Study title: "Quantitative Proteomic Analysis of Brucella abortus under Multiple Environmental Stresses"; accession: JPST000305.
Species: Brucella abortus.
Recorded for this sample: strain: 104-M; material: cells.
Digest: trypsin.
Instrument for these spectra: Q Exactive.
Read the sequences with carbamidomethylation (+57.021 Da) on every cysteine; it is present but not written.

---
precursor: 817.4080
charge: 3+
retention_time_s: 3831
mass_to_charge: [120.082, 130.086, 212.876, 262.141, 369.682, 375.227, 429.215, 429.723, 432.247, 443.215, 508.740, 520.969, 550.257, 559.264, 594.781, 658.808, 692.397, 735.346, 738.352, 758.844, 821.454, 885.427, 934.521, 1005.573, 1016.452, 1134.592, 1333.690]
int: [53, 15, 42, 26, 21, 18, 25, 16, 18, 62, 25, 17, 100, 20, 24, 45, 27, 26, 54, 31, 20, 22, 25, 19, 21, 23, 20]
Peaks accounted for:
262.141  y2
375.227  y3
692.397  y6
821.454  y7
934.521  y8
1005.573  y9
1134.592  y10
1333.690  y12
738.352  b6
369.682  b6 2+
885.427  b7
443.215  b7 2+
1016.452  b8
508.740  b8 2+
559.264  b9 2+
594.781  b10 2+
658.808  b11 2+
758.844  b13 2+
130.086  y1-NH3
550.257  b9-H2O 2+
120.082  imm(F)
Best match: TLDRDHFMTAQEALEFGLIDK
Probability: 99%
Modifications: none; Mass error: +3.0 ppm; Intensity explained: 82%; Bonds covered: 12 of 20; Protein: ATP-dependent Clp protease proteolytic subunit (clpP, Q9L7X6); Position in protein: 176-196; Organism: Brucella abortus; Precursor neutral mass: 2449.202 Da